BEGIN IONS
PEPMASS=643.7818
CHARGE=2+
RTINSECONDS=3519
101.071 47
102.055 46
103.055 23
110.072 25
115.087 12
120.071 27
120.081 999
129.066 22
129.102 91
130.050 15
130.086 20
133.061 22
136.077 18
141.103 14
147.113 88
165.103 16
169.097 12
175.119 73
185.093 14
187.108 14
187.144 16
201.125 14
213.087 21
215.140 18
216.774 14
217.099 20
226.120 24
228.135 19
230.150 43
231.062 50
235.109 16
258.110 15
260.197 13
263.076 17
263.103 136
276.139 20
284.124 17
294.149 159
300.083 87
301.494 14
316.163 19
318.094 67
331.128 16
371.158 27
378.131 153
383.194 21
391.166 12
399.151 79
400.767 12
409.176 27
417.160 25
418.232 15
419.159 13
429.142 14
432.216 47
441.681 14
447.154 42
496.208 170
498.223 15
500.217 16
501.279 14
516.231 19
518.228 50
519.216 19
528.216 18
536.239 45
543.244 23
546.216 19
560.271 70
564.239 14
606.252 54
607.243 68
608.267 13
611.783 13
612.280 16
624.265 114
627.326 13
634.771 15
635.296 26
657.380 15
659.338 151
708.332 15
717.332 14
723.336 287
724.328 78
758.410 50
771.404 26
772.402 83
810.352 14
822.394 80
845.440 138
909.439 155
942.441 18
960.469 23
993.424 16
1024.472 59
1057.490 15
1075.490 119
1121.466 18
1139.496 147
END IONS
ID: FDDSVVQSDM[Oxidation]K
Certainty: very high
Chemical formula: C53H83N13O22S; Theoretical neutral mass: 1285.5496 Da; Precursor error: -0.5 ppm; Explained intensity: 75%; Species: Gallus gallus
Fragment matches:
* 101.071 = imm Q
* 120.081 = imm F
* 129.102 = y1-H2O
* 130.086 = y1-NH3
* 147.113 = y1
* 169.097 = int(SV-H2O)
* 187.108 = int(SV)
* 228.135 = int(VQ)
* 230.150 = y2-CH4SO
* 231.062 = int(DD)
* 235.109 = a2
* 263.103 = b2
* 276.139 = y2-H2O
* 294.149 = y2
* 300.083 = int(DDS-H2O)
* 318.094 = int(DDS)
* 331.128 = int(QSD)
* 378.131 = b3
* 391.166 = y3-H2O
* 409.176 = y3
* 417.160 = int(DDSV)
* 447.154 = b4-H2O
* 496.208 = y4
* 536.239 = a5
* 546.216 = b5-H2O
* 560.271 = y5-CH4SO
* 564.239 = b5
* 606.252 = y5-H2O
* 607.243 = y5-NH3
* 611.783 = parent-CH4SO++
* 612.280 = parent-CH4SO++ 13C
* 624.265 = y5
* 634.771 = parent-H2O++
* 659.338 = y6-CH4SO
* 723.336 = y6
* 758.410 = y7-CH4SO
* 822.394 = y7
* 845.440 = y8-CH4SO
* 909.439 = y8
* 960.469 = y9-CH4SO
* 993.424 = b9
* 1024.472 = y9
* 1075.490 = y10-CH4SO
* 1121.466 = y10-H2O
* 1139.496 = y10

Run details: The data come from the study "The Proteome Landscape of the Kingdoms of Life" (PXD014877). Protease for the digest: trypsin. Spectra from Q Exactive, fragmentation method HCD.